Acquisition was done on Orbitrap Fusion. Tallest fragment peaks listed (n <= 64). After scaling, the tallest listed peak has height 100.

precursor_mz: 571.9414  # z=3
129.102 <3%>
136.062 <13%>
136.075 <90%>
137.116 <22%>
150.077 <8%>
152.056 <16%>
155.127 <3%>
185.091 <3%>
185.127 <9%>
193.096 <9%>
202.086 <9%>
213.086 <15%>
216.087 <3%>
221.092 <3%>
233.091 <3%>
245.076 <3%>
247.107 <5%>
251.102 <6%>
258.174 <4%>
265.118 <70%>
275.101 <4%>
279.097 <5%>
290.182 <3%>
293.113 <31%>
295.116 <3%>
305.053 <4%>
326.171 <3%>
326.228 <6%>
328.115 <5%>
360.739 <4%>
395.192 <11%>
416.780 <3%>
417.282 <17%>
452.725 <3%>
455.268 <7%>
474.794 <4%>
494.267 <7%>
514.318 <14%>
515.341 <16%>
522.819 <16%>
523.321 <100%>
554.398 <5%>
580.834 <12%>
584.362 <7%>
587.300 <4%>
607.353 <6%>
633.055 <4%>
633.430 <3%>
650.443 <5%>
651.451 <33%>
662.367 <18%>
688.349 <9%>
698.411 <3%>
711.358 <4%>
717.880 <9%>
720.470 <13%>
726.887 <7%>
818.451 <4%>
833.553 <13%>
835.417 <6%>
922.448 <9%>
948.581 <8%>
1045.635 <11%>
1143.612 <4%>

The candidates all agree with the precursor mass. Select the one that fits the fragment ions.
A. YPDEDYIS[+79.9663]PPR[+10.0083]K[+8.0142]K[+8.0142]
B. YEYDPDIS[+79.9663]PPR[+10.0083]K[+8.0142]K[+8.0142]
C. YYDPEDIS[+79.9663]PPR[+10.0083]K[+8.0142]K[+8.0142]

Candidate B.

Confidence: very strong, 99%
Peak assignments:
m/z 136.075: immonium Y
m/z 137.116: y(1)-H2O
m/z 155.127: y(1)
m/z 185.091: int. DP-CO
m/z 213.086: int. DP
m/z 251.102: int. YD-CO
m/z 265.118: a(2)
m/z 275.101: b(2)-H2O
m/z 279.097: int. YD
m/z 293.113: b(2)
m/z 326.171: int. PDI
m/z 326.228: y(5)++
m/z 328.115: int. DPD
m/z 360.739: y(6)-H3PO4++
m/z 417.282: y(7)-H3PO4++
m/z 474.794: y(8)-H3PO4++
m/z 523.321: y(9)-H3PO4++
m/z 554.398: y(4)
m/z 580.834: y(10)-H3PO4++
m/z 651.451: y(5)
m/z 662.367: y(11)-H3PO4++
m/z 711.358: y(11)++
m/z 720.470: y(6)-H3PO4
m/z 726.887: y(12)-H3PO4++
m/z 818.451: y(6)
m/z 833.553: y(7)-H3PO4
m/z 948.581: y(8)-H3PO4
m/z 1045.635: y(9)-H3PO4
m/z 1143.612: y(9)